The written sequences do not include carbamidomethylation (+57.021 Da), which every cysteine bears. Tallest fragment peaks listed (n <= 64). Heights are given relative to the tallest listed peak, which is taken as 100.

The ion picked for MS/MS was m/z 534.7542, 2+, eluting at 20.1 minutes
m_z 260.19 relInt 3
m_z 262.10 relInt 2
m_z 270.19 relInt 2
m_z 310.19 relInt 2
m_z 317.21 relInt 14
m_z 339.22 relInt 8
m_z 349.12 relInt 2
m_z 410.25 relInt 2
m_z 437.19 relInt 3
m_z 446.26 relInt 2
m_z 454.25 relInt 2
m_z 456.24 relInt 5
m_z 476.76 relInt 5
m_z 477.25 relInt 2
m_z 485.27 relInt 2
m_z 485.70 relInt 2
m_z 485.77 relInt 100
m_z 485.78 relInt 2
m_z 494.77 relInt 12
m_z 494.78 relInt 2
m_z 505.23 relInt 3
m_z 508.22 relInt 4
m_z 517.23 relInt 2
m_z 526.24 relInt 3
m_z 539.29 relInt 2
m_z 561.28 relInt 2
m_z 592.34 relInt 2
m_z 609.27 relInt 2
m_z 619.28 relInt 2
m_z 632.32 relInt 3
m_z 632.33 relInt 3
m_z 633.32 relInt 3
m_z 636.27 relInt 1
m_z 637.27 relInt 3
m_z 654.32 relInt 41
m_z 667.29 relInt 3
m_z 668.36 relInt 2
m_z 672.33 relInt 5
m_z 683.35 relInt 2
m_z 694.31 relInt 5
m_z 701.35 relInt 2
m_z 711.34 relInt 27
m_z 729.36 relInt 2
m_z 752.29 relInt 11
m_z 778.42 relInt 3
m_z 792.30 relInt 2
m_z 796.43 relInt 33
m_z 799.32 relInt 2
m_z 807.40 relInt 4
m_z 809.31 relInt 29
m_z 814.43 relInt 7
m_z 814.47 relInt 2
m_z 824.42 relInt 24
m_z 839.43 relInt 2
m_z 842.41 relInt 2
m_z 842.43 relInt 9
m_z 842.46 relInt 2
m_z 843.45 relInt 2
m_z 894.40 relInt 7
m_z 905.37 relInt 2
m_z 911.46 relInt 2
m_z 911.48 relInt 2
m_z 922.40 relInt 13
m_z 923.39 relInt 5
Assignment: RIS(+79.97)AEDGLK (very high)
Modifications: phosphorylation on S3; Formula: C41H74N13O18P; Matched intensity: 69%; Backbone bonds with an ion: 7 of 8
Ion assignments: [(260.19, "y2"), (317.21, "y3"), (561.28, "y5"), (632.33, "y6"), (799.32, "y7"), (270.19, "b2"), (437.19, "b3"), (508.22, "b4"), (637.27, "b5"), (752.29, "b6"), (809.31, "b7"), (922.40, "b8"), (701.35, "y7-H3PO4"), (814.43, "y8-H3PO4"), (894.40, "y8-H2O"), (339.22, "b3-H3PO4"), (410.25, "b4-H3PO4"), (539.29, "b5-H3PO4"), (654.32, "b6-H3PO4"), (711.34, "b7-H3PO4"), (792.30, "b7-NH3"), (824.42, "b8-H3PO4"), (905.37, "b8-NH3"), (609.27, "a5"), (485.77, "precursor-H3PO4^2"), (526.24, "precursor-NH3^2")]

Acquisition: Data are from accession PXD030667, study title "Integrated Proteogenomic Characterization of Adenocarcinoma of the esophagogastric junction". Sample organism: Homo sapiens. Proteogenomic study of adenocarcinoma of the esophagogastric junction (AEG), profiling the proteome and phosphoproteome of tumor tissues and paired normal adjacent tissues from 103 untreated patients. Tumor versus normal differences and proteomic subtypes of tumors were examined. Digestion was done with trypsin. Measurements were performed with autoflex as the instrument.